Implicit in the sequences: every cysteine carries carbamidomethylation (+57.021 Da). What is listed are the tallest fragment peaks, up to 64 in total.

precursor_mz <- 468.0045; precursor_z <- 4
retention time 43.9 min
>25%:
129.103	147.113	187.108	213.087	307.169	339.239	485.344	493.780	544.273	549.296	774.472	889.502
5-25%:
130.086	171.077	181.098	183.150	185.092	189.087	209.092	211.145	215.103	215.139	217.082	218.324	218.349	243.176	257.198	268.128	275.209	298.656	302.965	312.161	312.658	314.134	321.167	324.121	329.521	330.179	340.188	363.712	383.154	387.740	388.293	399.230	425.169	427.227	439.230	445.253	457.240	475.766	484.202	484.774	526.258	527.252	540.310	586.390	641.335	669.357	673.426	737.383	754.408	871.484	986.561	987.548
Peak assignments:
- 147.113: y1
- 275.209: y2
- 388.293: y3
- 485.344: y4
- 243.176: y4^2
- 586.390: y5
- 673.426: y6
- 774.472: y7
- 387.740: y7^2
- 889.502: y8
- 445.253: y8^2
- 986.561: y9
- 493.780: y9^2
- 329.521: y9^3
- 215.103: b2
- 457.240: b4
- 544.273: b5
- 641.335: b6
- 321.167: b6^2
- 754.408: b7
- 129.103: y1-H2O
- 130.086: y1-NH3
- 257.198: y2-H2O
- 871.484: y8-H2O
- 484.774: y9-H2O^2
- 549.296: y10-H2O^2
- 439.230: b4-H2O
- 526.258: b5-H2O
- 527.252: b5-NH3
- 312.161: b6-H2O^2
- 312.658: b6-NH3^2
- 737.383: b7-NH3
- 187.108: a2
- 171.077: internal TS-H2O
- 183.150: internal PL-CO
- 185.092: internal SP
- 189.087: internal TS
- 211.145: internal PL
- 213.087: internal PD
- 217.082: internal DT
- 314.134: internal PDT
- 330.179: internal KNS
- 339.239: internal PLK
- 340.188: internal PLE
- 427.227: internal KNSP
Best match: DVKNSPLEPDTSTPLKK (99%)
Molecular formula: C81H137N21O29
Theoretical neutral mass: 1867.9891 Da
Mass error: -0.1 ppm
Protein: Histone acetyltransferase KAT6A (KAT6A, Q92794)
Order not shown by the fragments: D1-V2, K3-N4

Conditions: The sample is from Homo sapiens. The sample: strain: HEK293; material: cells; extract: FLAG immunoprecipitation. Cleaved with trypsin. Measured on Q Exactive HF (HCD).